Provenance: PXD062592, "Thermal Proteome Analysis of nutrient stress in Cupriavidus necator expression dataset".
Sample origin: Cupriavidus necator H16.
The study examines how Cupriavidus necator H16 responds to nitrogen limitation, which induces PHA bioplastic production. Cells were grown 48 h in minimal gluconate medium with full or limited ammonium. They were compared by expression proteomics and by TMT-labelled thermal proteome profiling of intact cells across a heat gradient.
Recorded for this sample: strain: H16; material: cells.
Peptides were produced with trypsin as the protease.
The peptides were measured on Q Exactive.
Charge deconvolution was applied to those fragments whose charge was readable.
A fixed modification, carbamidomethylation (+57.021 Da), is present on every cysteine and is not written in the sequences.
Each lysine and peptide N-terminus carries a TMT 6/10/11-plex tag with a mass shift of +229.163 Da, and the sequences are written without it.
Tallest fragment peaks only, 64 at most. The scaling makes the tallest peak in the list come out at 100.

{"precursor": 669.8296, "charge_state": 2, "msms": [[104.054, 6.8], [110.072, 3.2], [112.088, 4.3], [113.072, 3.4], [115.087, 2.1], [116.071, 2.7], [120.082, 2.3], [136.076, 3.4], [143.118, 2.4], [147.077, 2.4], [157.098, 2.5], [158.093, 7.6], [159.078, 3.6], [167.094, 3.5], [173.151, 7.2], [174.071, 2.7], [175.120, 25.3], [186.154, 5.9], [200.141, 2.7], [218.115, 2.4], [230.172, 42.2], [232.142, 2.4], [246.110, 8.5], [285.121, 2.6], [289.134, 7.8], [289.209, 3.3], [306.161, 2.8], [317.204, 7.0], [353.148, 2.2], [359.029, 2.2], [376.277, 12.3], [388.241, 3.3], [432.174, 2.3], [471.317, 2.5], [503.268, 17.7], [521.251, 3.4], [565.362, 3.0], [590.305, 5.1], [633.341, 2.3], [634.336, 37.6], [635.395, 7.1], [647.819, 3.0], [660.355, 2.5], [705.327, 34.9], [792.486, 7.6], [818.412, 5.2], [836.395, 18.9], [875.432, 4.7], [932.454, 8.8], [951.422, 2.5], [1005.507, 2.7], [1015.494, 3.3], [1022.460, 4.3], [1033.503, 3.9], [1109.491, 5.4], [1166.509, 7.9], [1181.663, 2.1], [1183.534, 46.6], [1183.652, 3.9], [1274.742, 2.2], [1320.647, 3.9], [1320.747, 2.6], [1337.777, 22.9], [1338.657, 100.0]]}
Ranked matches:
  SADSDLGGTMR - very high, 99%
Mods: only the fixed ones; Molecular formula: C50[13C]4H92N15[15N]O21S; Mass error: -0.1 ppm; Matched intensity: 63%; Bonds covered: 10 of 10; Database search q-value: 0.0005; Neutral mass: 1337.645 Da
Marked peaks: y1 (175.120) | y2 (306.161) | y5 (521.251) | y6 (634.336) | y8 (836.395) | y9 (951.422) | y10 (1022.460) | b1 (317.204) | b2 (388.241) | b3 (503.268) | b4 (590.305) | b5 (705.327) | b6 (818.412) | b7 (875.432) | b8 (932.454) | b9 (1033.503) | y1-NH3 (158.093) | y2-NH3 (289.134) | b9-H2O (1015.494) | a1 (289.209) | a9 (1005.507) | prec (1338.657) | imm. M (104.054) | imm. R-NH3 (112.088) | whole tag (230.172)